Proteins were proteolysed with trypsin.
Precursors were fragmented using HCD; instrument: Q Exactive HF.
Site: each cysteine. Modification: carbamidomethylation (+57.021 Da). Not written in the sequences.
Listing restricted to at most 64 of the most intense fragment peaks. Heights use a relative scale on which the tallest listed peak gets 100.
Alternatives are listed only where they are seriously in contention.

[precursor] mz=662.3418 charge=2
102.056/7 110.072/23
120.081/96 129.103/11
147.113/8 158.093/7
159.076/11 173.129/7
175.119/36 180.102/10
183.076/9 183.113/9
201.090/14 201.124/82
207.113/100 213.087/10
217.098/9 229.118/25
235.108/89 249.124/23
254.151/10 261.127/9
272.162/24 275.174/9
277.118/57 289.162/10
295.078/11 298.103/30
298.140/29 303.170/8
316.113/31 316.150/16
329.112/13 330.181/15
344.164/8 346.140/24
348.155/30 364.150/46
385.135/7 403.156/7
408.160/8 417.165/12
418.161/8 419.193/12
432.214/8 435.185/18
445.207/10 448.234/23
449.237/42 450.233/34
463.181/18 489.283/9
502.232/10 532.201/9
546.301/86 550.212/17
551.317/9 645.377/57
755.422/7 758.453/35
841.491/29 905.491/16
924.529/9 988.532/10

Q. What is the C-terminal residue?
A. R, arginine.

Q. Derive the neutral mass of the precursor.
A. Neutral mass: 1322.669 Da; formula: (m/z − 1.00728) × 2.

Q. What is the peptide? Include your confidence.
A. TGLM(ox)M(ox)LVGSINR (firm, 99%)

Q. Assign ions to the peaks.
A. 158.09 (y1-NH3), 159.08 (b2), 175.12 (y1), 254.15 (b3-H2O), 272.16 (b3), 289.16 (y2), 408.16 (LM(ox)M(ox) internal), 419.19 (b4), 489.28 (y4), 502.23 (b5-CH4SO), 546.30 (y5), 645.38 (y6), 758.45 (y7), 841.49 (y8-CH4SO), 905.49 (y8), 988.53 (y9-CH4SO)

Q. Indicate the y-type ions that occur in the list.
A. y1, y2, y4, y5, y6, y7 and y8.

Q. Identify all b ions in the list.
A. b2, b3 and b4.

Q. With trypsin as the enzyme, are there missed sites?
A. It has none.

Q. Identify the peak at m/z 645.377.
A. m/z 645.377 is labelled y6, which refers to the last 6 residues (VGSINR), charge 1+.